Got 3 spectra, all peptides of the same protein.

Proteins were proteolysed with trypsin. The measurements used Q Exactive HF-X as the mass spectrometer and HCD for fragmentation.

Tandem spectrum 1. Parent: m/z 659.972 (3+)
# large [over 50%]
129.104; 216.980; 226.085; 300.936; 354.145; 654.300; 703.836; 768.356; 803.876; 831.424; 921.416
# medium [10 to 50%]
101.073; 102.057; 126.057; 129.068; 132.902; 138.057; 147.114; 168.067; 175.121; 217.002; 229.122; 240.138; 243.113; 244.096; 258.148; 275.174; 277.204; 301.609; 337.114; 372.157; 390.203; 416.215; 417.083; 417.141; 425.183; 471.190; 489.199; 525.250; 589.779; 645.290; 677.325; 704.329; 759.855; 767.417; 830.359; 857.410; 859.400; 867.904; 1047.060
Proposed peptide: ENQAEVEEKPM(ox)SEADQK, very strong
Marked peaks: {"immonium Q": 101.073, "a1": 102.057, "y1-H2O": 129.104, "y1": 147.114, "b2-H2O": 226.085, "internal-EV": 229.122, "internal-NQ": 243.113, "b2": 244.096, "y2-NH3": 258.148, "y2": 275.174, "b3-H2O": 354.145, "b3": 372.157, "y3": 390.203, "b4-H2O": 425.183, "y10++": 589.779, "y11-H2O++": 645.290, "y11++": 654.300, "y12++": 703.836, "y13++": 768.356, "y14++": 803.876, "y8-CH4SO": 857.410, "y15-NH3++": 859.400, "y15++": 867.904, "y8": 921.416}

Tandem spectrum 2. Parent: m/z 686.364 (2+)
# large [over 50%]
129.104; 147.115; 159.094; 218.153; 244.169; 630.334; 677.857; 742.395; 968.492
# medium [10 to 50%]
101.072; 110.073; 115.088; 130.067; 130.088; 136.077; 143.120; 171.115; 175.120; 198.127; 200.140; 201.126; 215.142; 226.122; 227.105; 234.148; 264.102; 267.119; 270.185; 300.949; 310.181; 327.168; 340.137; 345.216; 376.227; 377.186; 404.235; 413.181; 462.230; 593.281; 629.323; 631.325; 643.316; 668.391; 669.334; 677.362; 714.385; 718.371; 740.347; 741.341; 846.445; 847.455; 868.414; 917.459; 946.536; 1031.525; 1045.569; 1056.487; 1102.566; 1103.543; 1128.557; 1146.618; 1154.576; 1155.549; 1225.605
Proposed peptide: NRQETLPEWAK, very strong
Marked peaks: {"immonium Q": 101.072, "y1-H2O": 129.104, "y1-NH3": 130.088, "y1": 147.115, "immonium W": 159.094, "y2-H2O": 200.140, "y2-NH3": 201.126, "y2": 218.153, "y3": 404.235, "y5": 630.334, "precursor-H2O++": 677.362, "precursor-NH3++": 677.857, "b6": 742.395, "b8": 968.492, "b9": 1154.576, "b10": 1225.605}
Another precursor seems to contribute: LSNSTQFMAESR (2+), giving y1 175.120, y5 593.281, y6 740.347, y7 868.414, y9 1056.487

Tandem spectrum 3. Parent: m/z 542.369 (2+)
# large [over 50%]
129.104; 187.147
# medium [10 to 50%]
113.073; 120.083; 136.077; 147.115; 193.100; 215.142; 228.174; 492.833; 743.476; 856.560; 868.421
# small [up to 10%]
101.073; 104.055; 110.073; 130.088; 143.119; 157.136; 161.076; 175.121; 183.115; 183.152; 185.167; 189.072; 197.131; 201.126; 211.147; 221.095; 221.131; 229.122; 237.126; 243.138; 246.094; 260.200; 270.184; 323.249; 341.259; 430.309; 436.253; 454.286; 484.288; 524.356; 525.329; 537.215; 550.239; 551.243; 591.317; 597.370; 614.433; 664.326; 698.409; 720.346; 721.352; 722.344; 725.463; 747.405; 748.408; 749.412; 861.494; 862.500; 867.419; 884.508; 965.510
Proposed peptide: VKLEALGLLK, very strong
Marked peaks: {"y1-H2O": 129.104, "y1-NH3": 130.088, "y1": 147.115, "b2-NH3": 211.147, "b2": 228.174, "y2": 260.200, "b3-H2O": 323.249, "b3": 341.259, "y4": 430.309, "y9++": 492.833, "y6": 614.433, "y7-H2O": 725.463, "y7": 743.476, "y8": 856.560}

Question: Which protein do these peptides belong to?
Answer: DnaD domain protein (RAK27_15720, A0AAW9JZM0, Carnobacterium maltaromaticum).

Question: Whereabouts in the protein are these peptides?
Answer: VKLEALGLLK (84-93), NRQETLPEWAK (441-451), ENQAEVEEKPMSEADQK (452-468).

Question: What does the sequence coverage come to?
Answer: Together they cover 38 out of 486 residues (8%).